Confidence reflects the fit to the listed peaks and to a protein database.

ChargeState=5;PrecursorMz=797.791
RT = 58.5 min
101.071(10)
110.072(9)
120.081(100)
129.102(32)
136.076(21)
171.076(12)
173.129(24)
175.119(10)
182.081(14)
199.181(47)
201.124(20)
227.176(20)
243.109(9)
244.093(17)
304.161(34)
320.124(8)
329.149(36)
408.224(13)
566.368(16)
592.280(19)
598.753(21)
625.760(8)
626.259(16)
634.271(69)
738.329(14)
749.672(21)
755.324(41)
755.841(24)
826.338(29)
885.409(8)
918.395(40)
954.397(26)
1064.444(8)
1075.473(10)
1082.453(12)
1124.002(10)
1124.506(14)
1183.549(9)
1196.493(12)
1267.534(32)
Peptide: IINEGSLLTDFKPPVNPPAEIDDPNDHKPESWDER
Match confidence: 60%
Lower-ranked matches: something unlisted - 40%
Measured neutral mass: 3983.919 Da
Interpreted peaks: y1 +R = 175.119, y2 +E = 304.161, y7 = 918.395, y9 +HK = 1183.549, y9++ = 592.280, y18++ = 1075.473, y19++ +P = 1124.002, y19+++ = 749.672, y23+++ = 885.409, b2 +II = 227.176, a2 = 199.181, int PPVN = 408.224, imm(H) = 110.072, imm(F) = 120.081, y19++ isotope = 1124.506

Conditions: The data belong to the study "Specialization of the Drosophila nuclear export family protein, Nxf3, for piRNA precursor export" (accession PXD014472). The analysed material came from Drosophila melanogaster. Recorded for this sample: strain: w1118; material: ovary; genotype: wild type (control); time: 3-5 days old; treatment: Nxf3 immunoprecipitation; extract: anti-Nxf3 immunoprecipitate, on-bead trypsin digest. Cleaved with trypsin. MS instrument: Q Exactive HF | fragmentation: HCD.